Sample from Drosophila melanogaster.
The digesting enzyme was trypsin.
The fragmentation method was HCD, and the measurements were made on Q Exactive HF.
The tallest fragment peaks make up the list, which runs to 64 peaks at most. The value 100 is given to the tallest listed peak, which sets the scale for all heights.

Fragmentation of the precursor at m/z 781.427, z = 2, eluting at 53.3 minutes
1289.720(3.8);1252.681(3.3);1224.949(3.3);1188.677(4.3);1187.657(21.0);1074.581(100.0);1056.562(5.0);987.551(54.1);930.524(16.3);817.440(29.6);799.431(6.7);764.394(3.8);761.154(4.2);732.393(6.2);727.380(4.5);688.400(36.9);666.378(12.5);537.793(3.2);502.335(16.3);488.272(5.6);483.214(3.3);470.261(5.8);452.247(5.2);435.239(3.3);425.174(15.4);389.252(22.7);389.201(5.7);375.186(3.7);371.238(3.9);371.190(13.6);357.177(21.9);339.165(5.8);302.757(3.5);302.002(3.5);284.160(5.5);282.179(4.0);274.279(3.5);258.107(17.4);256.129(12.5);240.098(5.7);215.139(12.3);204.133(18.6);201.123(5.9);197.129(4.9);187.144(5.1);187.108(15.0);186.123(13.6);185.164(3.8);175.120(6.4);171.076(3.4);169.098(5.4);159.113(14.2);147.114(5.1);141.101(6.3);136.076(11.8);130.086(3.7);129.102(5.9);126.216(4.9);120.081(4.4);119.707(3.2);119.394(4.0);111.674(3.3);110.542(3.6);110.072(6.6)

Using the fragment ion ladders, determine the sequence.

Since the precursor at m/z 781.427 has charge 2+, its neutral mass is 1560.839 Da.

In the y series, reading runs from the C-terminus and begins at water plus a proton (19.018):
y1 147.114: +128.096 = K
y2 204.133: +57.019 = G
y3 389.252: +185.119 = K(+57.02)
y4 502.335: +113.083 = L/I
y ion 688.400: +186.065 = a gap (could be W, or A + D, or E + G, in either order)
y ion 817.440: +129.040 = E
y ion 930.524: +113.084 = L/I
y ion 987.551: +57.027 = G
y ion 1074.581: +87.030 = S
y ion 1187.657: +113.076 = L/I
Last y ion to MH+: 374.19 = a gap that this step does not resolve

With a proton (1.007) as the starting point, the b ladder from the N-terminus reads:
b2 187.108: +186.101 = a gap (could be S + V, in either order)
b4 375.186: +188.078 = a gap (could be G + M, or S + T, in either order)
b5 488.272: +113.086 = L/I

Sequence with mass gaps: [186.101 Da][188.078 Da]LSGLE[186.065 Da]LK[Carbamidomethyl]GK. L stands for leucine or isoleucine, which have the same mass.

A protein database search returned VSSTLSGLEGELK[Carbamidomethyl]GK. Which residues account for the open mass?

186.101 Da is VS, whose residues add up to 186.100.
188.078 Da is ST, whose residues add up to 188.080.
186.065 Da is GE, whose residues add up to 186.064.
Peptide mass: 1560.836 Da (calculated).

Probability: 90%
Fragment annotation: [(129.102, "y1-18"), (130.086, "y1-17"), (147.114, "y1"), (159.113, "a2"), (169.098, "b2-18"), (186.123, "y2-18"), (187.108, "b2"), (187.144, "internal TL-28"), (197.129, "internal TL-18"), (201.123, "internal LS"), (204.133, "y2"), (215.139, "internal TL"), (256.129, "b3-18"), (357.177, "b4-18"), (371.238, "y3-18"), (375.186, "b4"), (389.201, "internal SSTL"), (389.252, "y3"), (470.261, "b5-18"), (488.272, "b5"), (502.335, "y4"), (537.793, "y10^2+"), (688.400, "y6"), (799.431, "y7-18"), (817.440, "y7"), (930.524, "y8"), (987.551, "y9"), (1056.562, "y10-18"), (1074.581, "y10"), (1187.657, "y11")]